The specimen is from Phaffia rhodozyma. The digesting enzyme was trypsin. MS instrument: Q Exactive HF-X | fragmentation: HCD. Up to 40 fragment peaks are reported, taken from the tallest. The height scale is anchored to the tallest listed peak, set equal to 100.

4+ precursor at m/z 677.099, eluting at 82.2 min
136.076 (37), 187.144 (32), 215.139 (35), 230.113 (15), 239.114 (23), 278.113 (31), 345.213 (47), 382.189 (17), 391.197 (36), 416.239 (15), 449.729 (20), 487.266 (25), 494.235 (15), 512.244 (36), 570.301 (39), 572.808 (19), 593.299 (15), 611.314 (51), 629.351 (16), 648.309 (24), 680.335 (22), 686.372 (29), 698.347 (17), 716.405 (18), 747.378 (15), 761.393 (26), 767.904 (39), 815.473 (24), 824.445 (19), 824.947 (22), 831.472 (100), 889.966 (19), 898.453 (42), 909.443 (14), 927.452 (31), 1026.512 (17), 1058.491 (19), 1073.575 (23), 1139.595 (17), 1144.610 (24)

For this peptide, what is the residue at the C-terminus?
The residue is lysine (K).

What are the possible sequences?
* THTTAVSTQMLYNLANQPGGFKPTK (prob. 0.99)

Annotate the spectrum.
imm Y 136.076, TQ internal 230.113, b2 239.114, YN internal 278.113, y3 345.213, b8-H2O++ 391.197, y8++ 416.239, PGGFK internal 487.266, b5-H2O 494.235, b5 512.244, y11++ 572.808, b6-H2O 593.299, b6 611.314, y12++ 629.351, b7-H2O 680.335, y13++ 686.372, b7 698.347, y7-H2O 716.405, y14++ 767.904, y15++ 824.445, y15++ isotope 824.947, y8 831.472, y16++ 889.966, b9-H2O 909.443, b9 927.452, b10 1058.491, y10 1073.575, y11 1144.610
Further peaks fit a co-eluting peptide: TILQHLSEAWR, charge 2, m/z 677.37; its peaks: b2 215.139, y5 648.309, y6 761.393, y7 898.453, y8 1026.512, y9 1139.595